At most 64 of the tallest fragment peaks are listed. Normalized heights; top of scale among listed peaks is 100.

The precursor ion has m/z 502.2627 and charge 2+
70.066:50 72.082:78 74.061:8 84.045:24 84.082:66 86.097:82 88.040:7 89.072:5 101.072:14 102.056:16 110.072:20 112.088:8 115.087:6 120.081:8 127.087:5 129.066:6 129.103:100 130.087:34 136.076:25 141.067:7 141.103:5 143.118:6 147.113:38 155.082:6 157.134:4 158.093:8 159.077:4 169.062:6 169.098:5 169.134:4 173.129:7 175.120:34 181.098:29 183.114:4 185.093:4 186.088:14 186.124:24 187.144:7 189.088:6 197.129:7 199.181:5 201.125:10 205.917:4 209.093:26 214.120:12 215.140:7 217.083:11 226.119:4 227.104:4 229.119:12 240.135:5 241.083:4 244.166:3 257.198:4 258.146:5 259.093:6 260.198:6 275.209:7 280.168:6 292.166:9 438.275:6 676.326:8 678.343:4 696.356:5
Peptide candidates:
1. [Gln->pyro-Glu]-QPVEEYKK: 0.98
Elemental formula: C46H70N10O15
Calculated monoisotopic mass: 1002.5022 Da
Precursor error: +8.6 ppm
Intensity explained: 55%
Backbone bonds with an ion: 5 of 7
From protein: Transferrin-like domain-containing protein (Tf, H0UWJ0)
Protein positions: 586-593
Protein's organism: Cavia porcellus
Residues the ladder does not order: Q1-P2
Peak annotations: P immonium 70.066; V immonium 72.082; a1 84.045; K-17 immonium 84.082; Q immonium 101.072; E immonium 102.056; y1-18 129.103; y1-17 130.087; Y immonium 136.076; y1 147.113; a2 181.098; b2 209.093; y2-18 257.198; y2 275.209; a3 280.168; y3 438.275; y5-18 678.343; y5 696.356

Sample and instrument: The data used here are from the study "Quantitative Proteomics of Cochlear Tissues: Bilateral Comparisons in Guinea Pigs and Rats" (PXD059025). Organisms in this study: Rattus norvegicus and Cavia porcellus. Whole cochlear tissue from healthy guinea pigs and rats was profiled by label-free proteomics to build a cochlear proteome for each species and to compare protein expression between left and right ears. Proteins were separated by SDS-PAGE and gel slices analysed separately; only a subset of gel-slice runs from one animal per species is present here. The sample: run type: fraction series; material: cochlea (whole tissue); health: healthy; extract: SDS-PAGE in-gel trypsin digest; fraction: gel slice 3. Peptides were produced with trypsin as the protease. Fragmentation by HCD; spectra measured on Q Exactive.